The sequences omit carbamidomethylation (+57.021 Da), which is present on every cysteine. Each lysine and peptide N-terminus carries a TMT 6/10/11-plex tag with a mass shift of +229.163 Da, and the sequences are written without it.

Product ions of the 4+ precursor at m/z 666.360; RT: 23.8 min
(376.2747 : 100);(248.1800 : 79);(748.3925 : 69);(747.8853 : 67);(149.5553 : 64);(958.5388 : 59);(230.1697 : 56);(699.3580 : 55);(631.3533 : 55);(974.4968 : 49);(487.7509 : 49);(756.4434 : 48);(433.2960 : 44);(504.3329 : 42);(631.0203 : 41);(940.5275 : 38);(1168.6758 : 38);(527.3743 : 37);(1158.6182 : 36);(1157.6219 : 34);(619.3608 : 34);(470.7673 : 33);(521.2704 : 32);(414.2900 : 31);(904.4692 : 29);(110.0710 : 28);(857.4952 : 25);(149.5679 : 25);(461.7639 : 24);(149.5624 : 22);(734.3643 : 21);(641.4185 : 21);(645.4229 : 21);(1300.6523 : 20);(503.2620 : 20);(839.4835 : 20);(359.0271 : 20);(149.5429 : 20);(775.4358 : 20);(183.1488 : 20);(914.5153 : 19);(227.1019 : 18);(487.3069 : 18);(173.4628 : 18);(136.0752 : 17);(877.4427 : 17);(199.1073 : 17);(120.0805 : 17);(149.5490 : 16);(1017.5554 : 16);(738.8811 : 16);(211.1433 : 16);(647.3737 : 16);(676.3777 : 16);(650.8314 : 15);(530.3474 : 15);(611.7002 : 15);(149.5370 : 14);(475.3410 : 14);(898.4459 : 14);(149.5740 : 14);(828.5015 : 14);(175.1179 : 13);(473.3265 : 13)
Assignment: AILNDTTPLPPPGATPEEDQK, probability 99%
Intensity explained: 53% | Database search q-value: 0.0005 | Protein's organism: Chaetomium thermophilum | Residues whose order the peaks leave open: A1-I2, P8-L9, P12-T15
Labelled peaks: int(PL-CO) (183.1488) | int(TP) (199.1073) | int(PL) (211.1433) | int(PE) (227.1019) | intact tag (230.1697) | y1 (376.2747) | b2 (414.2900) | y2-NH3 (487.3069) | y6 2+ (487.7509) | y2 (504.3329) | int(PPPGAT) (521.2704) | b3 (527.3743) | y3 (619.3608) | b4 (641.4185) | y10 2+ (650.8314) | y11 2+ (699.3580) | y12-H2O 2+ (738.8811) | y12 2+ (747.8853) | y12 2+ 13C (748.3925) | b5 (756.4434) | b6-H2O (839.4835) | b6 (857.4952) | y5 (877.4427) | b7-H2O (940.5275) | b7 (958.5388) | y6 (974.4968) | b9 (1168.6758) | y10 (1300.6523)

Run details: Biological source: Thermochaetoides thermophila. Sample details: strain: CGMCC 3.17990; material: mycelium; medium: CCM medium; time: 3 days growth; temperature: 30, 50 and 55 °C mixed in one TMT set; fraction: 8. Digestion: trypsin. MS/MS on Q Exactive Plus, fragmentation by HCD.